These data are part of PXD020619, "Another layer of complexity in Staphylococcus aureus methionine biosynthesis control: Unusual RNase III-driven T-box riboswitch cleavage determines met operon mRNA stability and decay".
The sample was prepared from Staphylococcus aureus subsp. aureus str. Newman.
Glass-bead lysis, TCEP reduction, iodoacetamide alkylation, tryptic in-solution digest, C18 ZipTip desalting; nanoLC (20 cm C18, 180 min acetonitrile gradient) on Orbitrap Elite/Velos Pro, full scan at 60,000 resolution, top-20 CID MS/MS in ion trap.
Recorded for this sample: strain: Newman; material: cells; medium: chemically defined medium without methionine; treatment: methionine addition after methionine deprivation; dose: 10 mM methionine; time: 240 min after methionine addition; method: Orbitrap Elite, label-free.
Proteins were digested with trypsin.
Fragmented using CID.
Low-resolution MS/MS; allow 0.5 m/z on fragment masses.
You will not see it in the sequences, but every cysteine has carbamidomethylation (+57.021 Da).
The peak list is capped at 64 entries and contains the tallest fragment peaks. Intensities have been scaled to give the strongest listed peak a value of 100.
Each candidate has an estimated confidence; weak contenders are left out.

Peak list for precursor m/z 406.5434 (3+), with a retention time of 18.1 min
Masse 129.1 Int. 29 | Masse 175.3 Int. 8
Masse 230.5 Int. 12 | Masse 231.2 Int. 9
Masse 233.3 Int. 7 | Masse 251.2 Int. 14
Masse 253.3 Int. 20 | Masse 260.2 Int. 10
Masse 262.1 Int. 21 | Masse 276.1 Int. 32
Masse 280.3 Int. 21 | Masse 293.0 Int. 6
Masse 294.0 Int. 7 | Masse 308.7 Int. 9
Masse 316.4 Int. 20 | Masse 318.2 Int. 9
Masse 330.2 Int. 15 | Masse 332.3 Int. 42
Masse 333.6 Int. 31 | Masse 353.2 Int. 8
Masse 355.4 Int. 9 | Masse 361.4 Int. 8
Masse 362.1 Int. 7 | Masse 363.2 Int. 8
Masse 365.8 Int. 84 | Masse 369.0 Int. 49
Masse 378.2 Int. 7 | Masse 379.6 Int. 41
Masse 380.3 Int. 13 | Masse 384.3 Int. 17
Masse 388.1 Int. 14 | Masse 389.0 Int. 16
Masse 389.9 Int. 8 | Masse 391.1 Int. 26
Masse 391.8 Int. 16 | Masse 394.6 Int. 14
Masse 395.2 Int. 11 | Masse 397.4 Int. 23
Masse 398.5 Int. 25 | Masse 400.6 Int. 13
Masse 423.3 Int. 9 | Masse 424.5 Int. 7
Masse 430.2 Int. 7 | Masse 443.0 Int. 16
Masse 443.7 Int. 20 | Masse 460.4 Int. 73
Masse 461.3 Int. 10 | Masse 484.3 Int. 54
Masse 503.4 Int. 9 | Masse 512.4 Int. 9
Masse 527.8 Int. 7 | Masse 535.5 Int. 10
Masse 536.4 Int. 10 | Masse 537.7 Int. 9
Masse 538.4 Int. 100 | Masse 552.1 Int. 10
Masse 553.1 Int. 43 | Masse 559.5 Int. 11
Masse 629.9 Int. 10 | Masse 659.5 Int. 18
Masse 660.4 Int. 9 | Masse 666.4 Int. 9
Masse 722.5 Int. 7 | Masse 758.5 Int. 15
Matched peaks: 332.3 y3; 460.4 y4; 559.5 y5; 280.3 y5²⁺; 722.5 y6; 362.1 y6²⁺; 397.4 y7²⁺; 659.5 b6; 330.2 b6²⁺; 758.5 b7; 379.6 b7²⁺; 443.7 b8²⁺; 461.3 y4 iso1; 660.4 b6 iso1
Putative IDs:
1) GVHMAYVQGQK, probability 98%
Modified residues: none
Monoisotopic mass: 1216.6023 Da
Error: +5.0 ppm
Intensity explained: 26%
Backbone bonds with an ion: 5 of 10
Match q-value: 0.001
From protein: Uncharacterized protein (NWMN_2250, A0A0H3KER0)
Location: 46-56
Observed mass: 1216.608 Da